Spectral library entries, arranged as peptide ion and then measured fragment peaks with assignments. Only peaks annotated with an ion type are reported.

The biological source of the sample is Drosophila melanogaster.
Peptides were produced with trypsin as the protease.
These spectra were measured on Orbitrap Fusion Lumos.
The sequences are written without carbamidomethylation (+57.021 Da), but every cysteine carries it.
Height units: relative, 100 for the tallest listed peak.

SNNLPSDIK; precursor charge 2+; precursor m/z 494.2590
559.306 [100.00] y5
786.432 [40.53] y7
202.082 [26.93] b2
316.125 [16.05] b3
672.386 [15.93] y6
260.197 [12.81] y2
413.203 [10.88] internal LPSD
300.116 [9.16] internal PSD
462.252 [8.46] y4
228.133 [8.44] internal NL
200.138 [6.65] internal NL-CO
299.100 [6.60] b3-NH3
147.112 [5.82] y1
769.413 [5.07] y7-NH3
385.210 [4.46] y7-NH3²⁺
185.054 [4.36] b2-NH3
429.211 [3.95] b4
129.102 [3.56] y1-H2O
541.299 [2.85] y5-H2O
288.129 [2.25] a3
174.088 [1.91] a2
130.086 [1.70] y1-NH3
Estimated confidence: 99%

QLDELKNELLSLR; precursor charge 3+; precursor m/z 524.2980
488.318 [100.00] y4
1329.743 [59.37] y11
375.235 [46.05] y3
953.452 [44.20] b8-NH3
844.489 [38.65] y7
601.406 [23.23] y5
730.450 [20.53] y6
581.296 [17.16] b5-H2O
824.423 [16.33] b7-NH3
469.200 [16.32] b4-NH3
486.795 [12.67] y8²⁺
214.153 [10.92] a2
709.389 [10.00] b6-H2O
245.077 [9.86] internal DE
175.117 [9.82] y1
598.857 [7.69] y10-H2O²⁺
599.343 [6.97] y10-NH3²⁺
412.216 [6.86] b7-H2O²⁺
288.202 [5.92] y2
518.630 [5.19] precursor-NH3³⁺
Estimated confidence: 99%